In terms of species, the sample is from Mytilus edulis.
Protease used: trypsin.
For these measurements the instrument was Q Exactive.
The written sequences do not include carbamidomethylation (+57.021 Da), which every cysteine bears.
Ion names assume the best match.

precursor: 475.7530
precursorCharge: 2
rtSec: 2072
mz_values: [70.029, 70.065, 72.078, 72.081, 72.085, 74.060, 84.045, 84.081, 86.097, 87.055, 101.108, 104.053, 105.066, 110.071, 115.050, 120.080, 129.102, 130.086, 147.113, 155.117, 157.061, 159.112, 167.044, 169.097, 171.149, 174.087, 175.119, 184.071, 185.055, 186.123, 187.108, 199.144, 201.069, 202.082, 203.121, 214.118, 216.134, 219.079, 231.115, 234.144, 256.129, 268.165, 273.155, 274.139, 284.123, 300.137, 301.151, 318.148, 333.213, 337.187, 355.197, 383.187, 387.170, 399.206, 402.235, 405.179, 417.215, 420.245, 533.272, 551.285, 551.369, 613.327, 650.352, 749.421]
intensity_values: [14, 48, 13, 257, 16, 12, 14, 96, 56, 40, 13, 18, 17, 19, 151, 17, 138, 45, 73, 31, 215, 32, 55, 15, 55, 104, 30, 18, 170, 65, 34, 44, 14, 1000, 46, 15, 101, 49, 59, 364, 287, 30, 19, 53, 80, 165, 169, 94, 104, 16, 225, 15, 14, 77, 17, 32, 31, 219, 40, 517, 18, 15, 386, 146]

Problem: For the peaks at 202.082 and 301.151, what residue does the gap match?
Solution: The step is 99.069; valine (V) has residue mass 99.068 and matches it.

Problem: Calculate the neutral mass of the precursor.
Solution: From (m/z − 1.00728) × 2 we get 949.491 Da.

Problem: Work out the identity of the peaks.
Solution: 147.11 (y1+), 234.14 (y2+), 333.21 (y3+), 420.25 (y4+), 551.29 (y5+), 650.35 (y6+), 749.42 (y7+), 202.08 (b2+), 301.15 (b3+), 129.10 (y1-H2O+), 130.09 (y1-NH3+), 216.13 (y2-H2O+), 402.24 (y4-H2O+), 533.27 (y5-H2O+), 184.07 (b2-H2O+), 185.06 (b2-NH3+), 284.12 (b3-NH3+), 174.09 (a2+), 273.16 (a3+), 159.11 (internal SV-CO), 169.10 (internal SV-H2O), 171.15 (internal VV-CO), 186.12 (internal NV-CO), 187.11 (internal SV), 199.14 (internal VV), 201.07 (internal MS-H2O), 203.12 (internal VM-CO), 214.12 (internal NV), 219.08 (internal MS), 231.12 (internal VM), 256.13 (internal SVS-H2O), 274.14 (internal SVS), 300.14 (internal VMS-H2O), 318.15 (internal VMS), 405.18 (internal MSVS), 417.22 (internal VVMS), 72.08 (imm. V), 84.08 (imm. K-NH3), 87.06 (imm. N), 101.11 (imm. K), 104.05 (imm. M)

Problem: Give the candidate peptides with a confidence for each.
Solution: SNVVMSVSK
How sure: confident